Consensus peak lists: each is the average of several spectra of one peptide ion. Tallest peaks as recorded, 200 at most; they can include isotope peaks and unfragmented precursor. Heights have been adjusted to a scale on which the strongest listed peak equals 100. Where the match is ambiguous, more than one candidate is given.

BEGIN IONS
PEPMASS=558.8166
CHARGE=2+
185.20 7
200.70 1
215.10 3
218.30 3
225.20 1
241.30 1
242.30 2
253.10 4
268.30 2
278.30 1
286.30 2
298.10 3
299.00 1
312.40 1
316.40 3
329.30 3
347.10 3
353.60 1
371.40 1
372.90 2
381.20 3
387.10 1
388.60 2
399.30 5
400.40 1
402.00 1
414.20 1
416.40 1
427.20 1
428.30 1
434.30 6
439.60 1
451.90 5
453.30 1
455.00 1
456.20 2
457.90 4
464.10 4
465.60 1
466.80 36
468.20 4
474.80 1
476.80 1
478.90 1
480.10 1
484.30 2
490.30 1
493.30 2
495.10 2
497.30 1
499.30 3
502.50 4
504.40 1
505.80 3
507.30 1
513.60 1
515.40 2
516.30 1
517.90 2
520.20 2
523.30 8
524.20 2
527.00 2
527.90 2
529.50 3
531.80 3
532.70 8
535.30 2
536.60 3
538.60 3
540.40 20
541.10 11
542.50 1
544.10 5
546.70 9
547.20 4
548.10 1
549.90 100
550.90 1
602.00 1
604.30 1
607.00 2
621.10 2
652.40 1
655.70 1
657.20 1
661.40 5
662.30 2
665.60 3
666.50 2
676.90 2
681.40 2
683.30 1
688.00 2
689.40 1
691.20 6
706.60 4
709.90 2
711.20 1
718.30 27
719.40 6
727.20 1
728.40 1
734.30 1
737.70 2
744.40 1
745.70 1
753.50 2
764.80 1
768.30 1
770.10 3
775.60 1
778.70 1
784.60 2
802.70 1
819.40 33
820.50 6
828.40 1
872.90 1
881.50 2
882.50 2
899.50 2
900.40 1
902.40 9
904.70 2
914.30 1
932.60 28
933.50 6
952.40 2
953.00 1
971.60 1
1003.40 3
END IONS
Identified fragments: 218.30: y_2, 347.10: y_3, 434.30: y_4, 661.40: y_6, 718.30: y_7, 819.40: y_8, 932.60: y_9, 466.80: y_9(2+), 185.20: b_2, 399.30: b_4, 329.30: y_3-H2O, 381.20: b_4-H2O, 753.50: b_8-NH3, 549.90: p-H2O(2+), 400.40: b_4 M+1, 662.30: y_6 M+1, 719.40: y_7 M+1, 820.50: y_8 M+1, 933.50: y_9 M+1
Peptide call: LALTGNISEAK (prob. 99%)
PTMs: none | Matched intensity: 52% | Backbone bonds with an ion: 7 of 10 | From protein: Uncharacterized protein C24H6.08 (SPAC24H6.08, Q09762) | Protein positions: 179-189 | Residues the ladder does not order: L1-A2, N6-I7, A10-K11

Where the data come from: Organism of origin: Schizosaccharomyces pombe. Tandem mass spectra were obtained by CID. Expect fragment mass errors of up to 0.5 m/z.